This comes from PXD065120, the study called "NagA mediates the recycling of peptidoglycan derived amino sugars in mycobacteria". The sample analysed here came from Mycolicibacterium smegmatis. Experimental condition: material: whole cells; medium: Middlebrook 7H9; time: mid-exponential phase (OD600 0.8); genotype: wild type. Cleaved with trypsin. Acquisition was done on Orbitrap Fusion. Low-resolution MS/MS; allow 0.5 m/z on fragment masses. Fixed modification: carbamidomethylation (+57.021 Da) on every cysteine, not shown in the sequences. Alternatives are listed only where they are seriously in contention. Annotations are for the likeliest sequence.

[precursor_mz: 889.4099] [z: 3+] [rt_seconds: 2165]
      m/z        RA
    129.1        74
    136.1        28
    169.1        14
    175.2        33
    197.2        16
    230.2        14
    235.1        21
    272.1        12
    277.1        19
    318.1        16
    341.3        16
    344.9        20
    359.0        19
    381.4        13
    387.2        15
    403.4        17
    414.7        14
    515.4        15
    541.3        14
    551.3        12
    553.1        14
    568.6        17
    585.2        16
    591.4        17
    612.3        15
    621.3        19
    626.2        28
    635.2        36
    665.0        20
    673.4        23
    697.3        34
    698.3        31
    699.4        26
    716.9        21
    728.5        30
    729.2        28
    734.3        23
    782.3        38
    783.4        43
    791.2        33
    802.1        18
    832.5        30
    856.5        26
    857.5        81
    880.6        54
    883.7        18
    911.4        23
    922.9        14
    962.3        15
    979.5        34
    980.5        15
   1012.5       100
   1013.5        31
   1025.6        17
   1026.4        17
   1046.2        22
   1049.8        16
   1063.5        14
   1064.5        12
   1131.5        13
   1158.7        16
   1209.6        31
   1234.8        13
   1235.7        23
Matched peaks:
175.2: y1 +R
626.2: y4 +YQC
782.3: y6 +GV
911.4: y7 +E
1012.5: y8 +T
621.3: y10 2+ +TK
729.2: y12 2+ +TD
129.1: b2 +AG
230.2: b3 +T
515.4: b5 +ER
612.3: b6 +P
1209.6: b11
318.1: y2-NH3
802.1: y13-H2O 2+
832.5: a8
883.7: prec-H2O 3+
136.1: Y immonium
1013.5: y8 13C
Potential peptides:
* AGTERPFTGEYTDTKTEGVYQCR	99%
PTMs: only the fixed ones | Calculated monoisotopic mass: 2665.2078 Da | Bonds covered: 11 of 22 | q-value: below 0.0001 | Taxon: Mycolicibacterium smegmatis | Order not shown by the fragments: A1-G2, E4-R5, F7-Y11, T12-D13, T14-K15, G18-V19, Y20-C22